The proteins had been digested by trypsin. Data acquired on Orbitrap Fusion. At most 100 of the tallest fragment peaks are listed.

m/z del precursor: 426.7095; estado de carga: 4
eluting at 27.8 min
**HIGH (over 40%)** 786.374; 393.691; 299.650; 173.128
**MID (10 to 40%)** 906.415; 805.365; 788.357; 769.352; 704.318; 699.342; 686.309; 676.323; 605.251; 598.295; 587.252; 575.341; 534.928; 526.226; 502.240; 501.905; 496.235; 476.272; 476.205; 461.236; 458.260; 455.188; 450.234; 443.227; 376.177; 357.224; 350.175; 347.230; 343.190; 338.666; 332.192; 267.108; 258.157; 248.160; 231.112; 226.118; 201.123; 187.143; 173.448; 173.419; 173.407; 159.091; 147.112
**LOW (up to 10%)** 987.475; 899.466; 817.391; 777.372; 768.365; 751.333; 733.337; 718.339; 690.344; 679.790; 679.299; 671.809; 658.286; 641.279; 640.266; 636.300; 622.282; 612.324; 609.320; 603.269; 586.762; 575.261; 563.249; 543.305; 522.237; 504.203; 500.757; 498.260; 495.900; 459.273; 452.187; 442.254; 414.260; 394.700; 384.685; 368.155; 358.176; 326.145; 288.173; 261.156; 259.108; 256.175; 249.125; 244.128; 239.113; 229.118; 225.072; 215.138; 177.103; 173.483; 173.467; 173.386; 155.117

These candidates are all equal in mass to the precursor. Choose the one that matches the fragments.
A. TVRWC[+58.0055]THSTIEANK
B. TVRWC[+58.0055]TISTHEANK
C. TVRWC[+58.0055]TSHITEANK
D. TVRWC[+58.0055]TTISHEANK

It is B, TVRWC[+58.0055]TISTHEANK. Compare the matched b and y ions: 14 for A, 20 for B, 14 for C and 18 for D.

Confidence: 0.99
Fragment ions:
| m/z | ion |
|---|---|
| 147.112 | y1 |
| 159.091 | imm(W) |
| 173.128 | a2 |
| 187.143 | int. TI-28 |
| 201.123 | b2 |
| 215.138 | int. TI |
| 239.113 | int. TH |
| 244.128 | y2-17 |
| 256.175 | int. VR |
| 261.156 | y2 |
| 267.108 | int. HE |
| 299.650 | y5^2 |
| 326.145 | int. STH |
| 332.192 | y3 |
| 343.190 | int. RW |
| 350.175 | y6^2 |
| 357.224 | b3 |
| 368.155 | int. THE |
| 384.685 | y7-18^2 |
| 393.691 | y7^2 |
| 442.254 | int. VRW |
| 443.227 | y4-18 |
| 450.234 | y8^2 |
| 452.187 | int. HEAN |
| 455.188 | int. STHE |
| 461.236 | y4 |
| 500.757 | y9^2 |
| 501.905 | y12^3 |
| 502.240 | y12^3 isotope |
| 504.203 | int. RWC[+58.0055] |
| 534.928 | y13^3 |
| 543.305 | b4 |
| 598.295 | y5 |
| 603.269 | int. VRWC[+58.0055] |
| 605.251 | int. RWC[+58.0055]T |
| 676.323 | a5 |
| 686.309 | b5-18 |
| 699.342 | y6 |
| 704.318 | b5 |
| 768.365 | y7-18 |
| 769.352 | y7-17 |
| 777.372 | a6 |
| 786.374 | y7 |
| 805.365 | b6 |
| 899.466 | y8 |
| 987.475 | b8-18 |